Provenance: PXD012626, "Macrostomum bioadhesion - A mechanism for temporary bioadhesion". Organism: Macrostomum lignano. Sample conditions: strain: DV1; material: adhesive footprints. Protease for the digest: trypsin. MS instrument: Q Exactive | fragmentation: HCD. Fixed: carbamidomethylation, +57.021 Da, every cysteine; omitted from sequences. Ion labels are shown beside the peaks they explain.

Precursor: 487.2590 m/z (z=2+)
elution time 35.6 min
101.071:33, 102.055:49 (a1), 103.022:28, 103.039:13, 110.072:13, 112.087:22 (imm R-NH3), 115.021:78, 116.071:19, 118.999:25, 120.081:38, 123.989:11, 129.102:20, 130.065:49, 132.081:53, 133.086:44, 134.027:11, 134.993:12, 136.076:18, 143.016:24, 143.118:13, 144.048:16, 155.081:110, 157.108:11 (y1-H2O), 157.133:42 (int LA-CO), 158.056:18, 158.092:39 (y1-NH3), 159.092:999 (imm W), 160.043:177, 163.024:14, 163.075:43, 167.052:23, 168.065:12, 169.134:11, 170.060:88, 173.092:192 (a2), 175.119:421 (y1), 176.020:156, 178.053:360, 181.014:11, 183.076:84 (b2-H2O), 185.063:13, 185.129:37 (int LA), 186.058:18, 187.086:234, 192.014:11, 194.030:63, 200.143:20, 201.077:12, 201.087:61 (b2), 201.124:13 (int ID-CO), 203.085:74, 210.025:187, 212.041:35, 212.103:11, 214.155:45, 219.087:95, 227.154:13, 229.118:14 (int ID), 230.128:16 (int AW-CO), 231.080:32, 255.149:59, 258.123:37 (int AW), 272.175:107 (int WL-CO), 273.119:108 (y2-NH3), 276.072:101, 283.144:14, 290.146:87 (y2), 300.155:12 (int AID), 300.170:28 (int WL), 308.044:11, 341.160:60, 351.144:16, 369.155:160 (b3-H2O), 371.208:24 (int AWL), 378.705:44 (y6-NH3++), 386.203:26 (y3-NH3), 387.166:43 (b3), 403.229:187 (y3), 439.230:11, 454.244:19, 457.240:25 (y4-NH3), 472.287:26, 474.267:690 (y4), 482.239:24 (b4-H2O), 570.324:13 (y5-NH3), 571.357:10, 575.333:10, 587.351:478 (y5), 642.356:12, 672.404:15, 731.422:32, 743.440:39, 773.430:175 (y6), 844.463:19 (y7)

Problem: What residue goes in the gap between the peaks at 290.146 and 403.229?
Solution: The two peaks differ by 113.083; this matches leucine or isoleucine (L/I), residue mass 113.084.

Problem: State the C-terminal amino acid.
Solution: R, that is, arginine.

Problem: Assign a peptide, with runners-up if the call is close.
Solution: EAWLAIDR
Reliability: 0.99

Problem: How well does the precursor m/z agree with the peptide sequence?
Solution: The m/z calculates to 487.2587, so the error is +0.6 ppm.

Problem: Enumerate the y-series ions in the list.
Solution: y1, y2, y3, y4, y5, y6 and y7.